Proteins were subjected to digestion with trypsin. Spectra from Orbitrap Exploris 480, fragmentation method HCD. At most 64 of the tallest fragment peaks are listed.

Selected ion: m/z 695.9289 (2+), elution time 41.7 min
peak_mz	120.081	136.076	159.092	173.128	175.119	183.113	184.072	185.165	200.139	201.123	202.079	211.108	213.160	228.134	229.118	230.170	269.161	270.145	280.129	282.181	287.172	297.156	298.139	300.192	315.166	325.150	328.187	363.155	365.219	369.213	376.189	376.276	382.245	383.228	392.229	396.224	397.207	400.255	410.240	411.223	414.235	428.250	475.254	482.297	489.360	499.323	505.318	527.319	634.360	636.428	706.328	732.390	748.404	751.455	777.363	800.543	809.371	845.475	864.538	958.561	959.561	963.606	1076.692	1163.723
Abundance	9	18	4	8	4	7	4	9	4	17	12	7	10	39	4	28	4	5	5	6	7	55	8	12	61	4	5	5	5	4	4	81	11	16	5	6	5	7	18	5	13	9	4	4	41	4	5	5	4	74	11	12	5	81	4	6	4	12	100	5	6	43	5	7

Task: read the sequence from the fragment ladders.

Precursor m/z 695.9289 at 2+ works out to 1389.843 Da neutral mass.

The y-ion series, read from the C-terminus, with a start of 19.018 (water plus a proton):
y1 376.276: +357.258 = K(+229.16)
y2 489.360: +113.084 = L/I
y3 636.428: +147.068 = F
y4 751.455: +115.027 = D
y5 864.538: +113.083 = L/I
y6 963.606: +99.068 = V
y7 1076.692: +113.086 = L/I
y8 1163.723: +87.031 = S
End of the y ladder to MH+: 227.13 = a gap that may be A + R, or L/I + N, or Q + V (this step gives no order)

The b series is read from the N-terminus and starts from a proton (1.007):
b2 228.134: +227.127 = a gap that may be A + R, or L/I + N, or Q + V (this step gives no order)
b3 315.166: +87.032 = S
b4 428.250: +113.084 = L/I
b5 527.319: +99.069 = V

These steps get as far as (227.127 Da)SLVLDFLK(tmt), leaving the gaps open. L stands for leucine or isoleucine, which have the same mass.

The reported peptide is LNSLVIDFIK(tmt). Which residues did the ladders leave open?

LN accounts for the 227.127 gap (calc. 227.127).
Total: 1389.843 Da calculated, 1389.843 Da from the precursor.

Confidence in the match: 99%
Peak labels: 120.081 -> imm F, 173.128 -> internal-SL-CO, 183.113 -> internal-SL-H2O, 185.165 -> internal-LV-CO, 200.139 -> a2, 201.123 -> internal-SL, 211.108 -> b2-NH3, 213.160 -> internal-LV, 228.134 -> b2, 229.118 -> internal-ID, 230.170 -> whole tag, 282.181 -> internal-SLV-H2O, 287.172 -> a3, 297.156 -> b3-H2O, 298.139 -> b3-NH3, 300.192 -> internal-SLV, 315.166 -> b3, 328.187 -> internal-VID, 376.189 -> internal-IDF, 376.276 -> y1, 400.255 -> a4, 410.240 -> b4-H2O, 411.223 -> b4-NH3, 414.235 -> internal-NSLV, 428.250 -> b4, 475.254 -> internal-VIDF, 489.360 -> y2, 499.323 -> a5, 527.319 -> b5, 636.428 -> y3, 751.455 -> y4, 864.538 -> y5, 963.606 -> y6, 1076.692 -> y7, 1163.723 -> y8